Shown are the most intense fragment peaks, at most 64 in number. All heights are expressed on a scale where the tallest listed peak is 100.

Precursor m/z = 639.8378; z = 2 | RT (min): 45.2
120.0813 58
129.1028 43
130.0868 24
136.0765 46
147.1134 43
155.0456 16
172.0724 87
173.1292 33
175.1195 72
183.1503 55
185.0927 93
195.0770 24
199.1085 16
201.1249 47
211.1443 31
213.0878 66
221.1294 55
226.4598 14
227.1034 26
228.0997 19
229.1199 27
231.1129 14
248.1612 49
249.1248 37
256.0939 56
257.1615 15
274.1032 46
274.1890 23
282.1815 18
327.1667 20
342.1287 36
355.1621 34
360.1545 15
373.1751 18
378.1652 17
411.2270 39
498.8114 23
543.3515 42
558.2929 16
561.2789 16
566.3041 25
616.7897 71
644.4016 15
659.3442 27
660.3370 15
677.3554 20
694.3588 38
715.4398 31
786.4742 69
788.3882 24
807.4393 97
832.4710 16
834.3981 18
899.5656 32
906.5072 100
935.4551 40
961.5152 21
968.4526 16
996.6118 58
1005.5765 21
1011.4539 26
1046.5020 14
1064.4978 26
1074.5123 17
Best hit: DGTVVLQYEVR
How sure: very high
PTMs: none
Calculated mass: 1277.6616 Da
Share of listed intensity explained: 26%
Bonds covered: 6 of 10
Precursor neutral mass: 1277.661 Da
Annotated peaks: imm(Y) 136.0765, b2-H2O 155.0456, y1 175.1195, b3-H2O 256.0939, y2-NH3 257.1615, b3 274.1032, y2 274.1890, b4-H2O 355.1621, b4 373.1751, y5 694.3588, y6 807.4393, y7 906.5072, y8 1005.5765

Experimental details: The proteins had been digested by trypsin. Fragmented using HCD.